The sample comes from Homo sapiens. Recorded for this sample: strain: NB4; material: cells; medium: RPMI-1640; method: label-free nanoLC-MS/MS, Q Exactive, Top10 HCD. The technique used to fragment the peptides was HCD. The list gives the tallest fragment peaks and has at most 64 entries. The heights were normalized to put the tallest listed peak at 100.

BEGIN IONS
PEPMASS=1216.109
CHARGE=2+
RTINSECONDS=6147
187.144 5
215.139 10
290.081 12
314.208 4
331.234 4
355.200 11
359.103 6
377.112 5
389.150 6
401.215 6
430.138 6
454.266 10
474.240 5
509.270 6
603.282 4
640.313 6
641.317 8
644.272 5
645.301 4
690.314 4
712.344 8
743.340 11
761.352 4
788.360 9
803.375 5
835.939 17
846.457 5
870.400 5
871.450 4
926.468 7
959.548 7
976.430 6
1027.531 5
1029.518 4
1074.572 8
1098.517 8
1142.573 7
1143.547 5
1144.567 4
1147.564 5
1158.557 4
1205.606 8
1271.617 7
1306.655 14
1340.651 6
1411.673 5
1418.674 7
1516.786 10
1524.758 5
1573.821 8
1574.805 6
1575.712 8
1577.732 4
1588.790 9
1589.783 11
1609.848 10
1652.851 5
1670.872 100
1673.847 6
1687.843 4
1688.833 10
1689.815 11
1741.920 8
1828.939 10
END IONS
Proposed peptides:
1. TLVC(+57.02)ESAPGPITMDLTGDLEALK, firm
Chemical formula: C104H175N25O37S2 | Matched intensity: 53% | Bonds covered: 14 of 22 | Neutral mass: 2430.203 Da
Peak annotations: a2 (187.144) | b2 (215.139) | internal C(+57.02)E (290.081) | b3 (314.208) | y3 (331.234) | internal C(+57.02)ES-H2O (359.103) | internal C(+57.02)ES (377.112) | internal VC(+57.02)E (389.150) | b4 (474.240) | b5 (603.282) | b6 (690.314) | b7-H2O (743.340) | b7 (761.352) | y16²⁺ (835.939) | y8 (846.457) | y17²⁺ (871.450) | y9 (959.548) | y10 (1074.572) | y11 (1205.606) | y12 (1306.655) | y14 (1516.786) | y15 (1573.821) | y16-H2O (1652.851) | y16 (1670.872) | y17 (1741.920) | y18 (1828.939)